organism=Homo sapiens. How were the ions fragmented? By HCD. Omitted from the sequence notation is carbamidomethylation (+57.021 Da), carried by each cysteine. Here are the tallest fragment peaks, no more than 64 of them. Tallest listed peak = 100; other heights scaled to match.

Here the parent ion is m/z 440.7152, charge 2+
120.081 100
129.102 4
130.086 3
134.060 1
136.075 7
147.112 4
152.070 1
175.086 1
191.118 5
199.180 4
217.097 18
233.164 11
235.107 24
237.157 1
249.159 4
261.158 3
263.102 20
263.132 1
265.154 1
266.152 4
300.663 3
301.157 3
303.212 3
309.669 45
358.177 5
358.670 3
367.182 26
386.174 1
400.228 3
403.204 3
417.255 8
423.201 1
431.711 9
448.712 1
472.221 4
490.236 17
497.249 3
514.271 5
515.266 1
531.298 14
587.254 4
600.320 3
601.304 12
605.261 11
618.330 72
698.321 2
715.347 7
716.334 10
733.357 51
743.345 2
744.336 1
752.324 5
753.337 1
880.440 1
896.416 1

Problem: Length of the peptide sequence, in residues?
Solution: The peptide has 7 residues.

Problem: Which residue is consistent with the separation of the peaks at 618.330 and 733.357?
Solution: It works out to 115.027, which fits aspartate (D) (residue mass 115.027).

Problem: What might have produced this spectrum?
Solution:
* FDSNNRK (confidence 99%)

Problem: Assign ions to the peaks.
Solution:
- immonium F, 120.081
- y5, 618.330
- y6, 733.357
- y5++, 309.669
- y6++, 367.182
- a2, 235.107
- b2, 263.102
- y4, 531.298
- y5-NH3, 601.304
- y6-NH3, 716.334
- parent-H2O++, 431.711
- y3, 417.255
- y6-H2O, 715.347
- y4-NH3, 514.271
- y6-H2O++, 358.177
- y1-H2O, 129.102
- y4++, 266.152
- y1, 147.112
- y5-H2O, 600.320
- y5-NH3++, 301.157
- y6-NH3++, 358.670
- y3-NH3, 400.228
- y5-H2O++, 300.663
- y2, 303.212
- y1-NH3, 130.086

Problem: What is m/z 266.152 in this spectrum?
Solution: It is y4++ at m/z 266.152: the last 4 residues (NNRK), charge 2+.

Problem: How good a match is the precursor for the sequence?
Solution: The calculated m/z comes out at 440.7172, for an error of -4.6 ppm.

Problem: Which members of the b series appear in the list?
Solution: b2.